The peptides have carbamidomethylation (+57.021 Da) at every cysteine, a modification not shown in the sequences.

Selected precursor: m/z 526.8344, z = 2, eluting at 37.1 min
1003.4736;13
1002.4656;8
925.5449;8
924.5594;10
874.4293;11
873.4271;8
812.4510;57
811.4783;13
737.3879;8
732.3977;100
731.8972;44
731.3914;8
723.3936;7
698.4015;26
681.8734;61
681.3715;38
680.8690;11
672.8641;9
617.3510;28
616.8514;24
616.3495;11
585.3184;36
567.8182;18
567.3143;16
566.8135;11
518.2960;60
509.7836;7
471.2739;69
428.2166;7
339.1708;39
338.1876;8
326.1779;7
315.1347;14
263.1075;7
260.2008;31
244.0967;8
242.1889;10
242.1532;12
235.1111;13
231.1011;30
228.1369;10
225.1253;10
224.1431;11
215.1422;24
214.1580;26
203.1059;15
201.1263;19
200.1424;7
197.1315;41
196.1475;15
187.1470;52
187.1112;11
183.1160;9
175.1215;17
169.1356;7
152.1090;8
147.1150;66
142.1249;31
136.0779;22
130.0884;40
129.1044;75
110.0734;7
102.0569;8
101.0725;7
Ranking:
1) KLIDVLHSK 90%
Chemical formula: C48H85N13O13 | Monoisotopic mass: 1051.6390 Da | Share of listed intensity explained: 10% | Bond coverage: 3 of 8 | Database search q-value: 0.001 | Protein: Lipoprotein (metQ, A0A1D2LEG8) | Residues: 245-253 | Neutral mass: 1051.654 Da | Order taken from the database: I3-S8
Matched peaks:
| m/z | ion |
|---|---|
| 110.0734 | immonium H |
| 130.0884 | y1-NH3 |
| 147.1150 | y1 |
| 242.1889 | b2 |
| 811.4783 | y7 |
| 924.5594 | y8 |

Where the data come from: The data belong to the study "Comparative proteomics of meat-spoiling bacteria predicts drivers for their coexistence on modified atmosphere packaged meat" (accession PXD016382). Sample details: material: bacterial cells; medium: meat simulation medium; time: exponential growth phase. Digestion of the proteins employed trypsin. The spectra come from Q Exactive HF-X, and fragmentation was by HCD.